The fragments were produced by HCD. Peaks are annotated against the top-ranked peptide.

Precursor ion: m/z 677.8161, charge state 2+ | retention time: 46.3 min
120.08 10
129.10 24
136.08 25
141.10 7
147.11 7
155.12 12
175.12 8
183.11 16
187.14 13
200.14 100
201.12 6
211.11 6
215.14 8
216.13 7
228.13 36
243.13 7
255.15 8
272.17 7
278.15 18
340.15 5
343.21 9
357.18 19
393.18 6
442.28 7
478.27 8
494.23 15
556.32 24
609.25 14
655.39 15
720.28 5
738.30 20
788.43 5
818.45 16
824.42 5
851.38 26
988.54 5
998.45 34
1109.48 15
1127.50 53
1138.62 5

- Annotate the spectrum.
  immonium F = 120.08, y1-H2O+ = 129.10, y1+ = 147.11, a2+ = 200.14, b2-NH3+ = 211.11, internal IE-CO = 215.14, b2+ = 228.13, internal IE = 243.13, y2+ = 278.15, b3-NH3+ = 340.15, b3+ = 357.18, y3+ = 393.18, y4+ = 494.23, y5+ = 609.25, y6-H2O+ = 720.28, y6+ = 738.30, y7+ = 851.38, y8+ = 998.45, y9-H2O+ = 1109.48, y9+ = 1127.50

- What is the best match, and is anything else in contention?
  NIEFLEDTDMK (confidence 99%)

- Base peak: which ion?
  That peak, m/z 200.14, is a2+: the first 2 residues (NI), charge 1+, minus CO.

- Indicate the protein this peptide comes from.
  Vascular cell adhesion protein 1 (VCAM1, P19320), residues 449 to 459.

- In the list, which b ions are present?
  b2 and b3.